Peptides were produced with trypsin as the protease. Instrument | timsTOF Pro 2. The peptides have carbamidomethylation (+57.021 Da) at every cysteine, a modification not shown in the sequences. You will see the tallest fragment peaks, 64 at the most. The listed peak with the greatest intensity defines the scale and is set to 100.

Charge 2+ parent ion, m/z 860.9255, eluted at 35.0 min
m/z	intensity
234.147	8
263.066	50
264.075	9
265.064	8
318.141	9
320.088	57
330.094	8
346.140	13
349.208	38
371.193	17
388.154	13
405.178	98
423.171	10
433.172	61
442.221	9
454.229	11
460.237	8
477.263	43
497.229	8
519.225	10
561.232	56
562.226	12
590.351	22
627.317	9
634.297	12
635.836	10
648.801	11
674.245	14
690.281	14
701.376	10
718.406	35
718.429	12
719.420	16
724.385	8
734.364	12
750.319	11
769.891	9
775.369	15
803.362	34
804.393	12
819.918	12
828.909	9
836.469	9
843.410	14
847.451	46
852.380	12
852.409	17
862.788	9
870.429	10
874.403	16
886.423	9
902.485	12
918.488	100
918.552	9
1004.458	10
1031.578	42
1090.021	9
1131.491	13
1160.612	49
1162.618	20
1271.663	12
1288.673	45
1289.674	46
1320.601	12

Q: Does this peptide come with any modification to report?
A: Yes, record oxidation on M2.

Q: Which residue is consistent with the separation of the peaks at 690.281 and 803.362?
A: A difference of 113.081 is observed; it matches leucine or isoleucine (L/I), residue mass 113.084.

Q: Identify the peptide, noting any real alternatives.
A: DM(ox)GLQELAEQLQTTK
Reliability: 0.99
Could also be: none

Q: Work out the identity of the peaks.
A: 918.488 [y8]; 405.178 [a4]; 433.172 [b4]; 320.088 [b3]; 561.232 [b5]; 263.066 [b2]; 1160.612 [y10]; 1289.674 [y11+i]; 847.451 [y7]; 1288.673 [y11]; 477.263 [y4]; 1031.578 [y9]; 349.208 [y3]; 718.406 [y6]; 803.362 [b7]; 590.351 [y5]; 852.409 [precursor-NH3^2]; 371.193 [internal LQE]; 874.403 [b8]; 775.369 [a7]; 690.281 [b6]; 1131.491 [b10]; 1271.663 [y11-NH3]; 635.836 [y11-H2O^2]; 701.376 [y12^2]; 460.237 [y4-NH3]

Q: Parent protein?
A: Apoptosis-associated speck-like protein containing a CARD (Pycard, Q9EPB4), residues 75 to 89.

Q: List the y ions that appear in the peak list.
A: y3, y4, y5, y6, y7, y8, y9, y10, y11 and y12.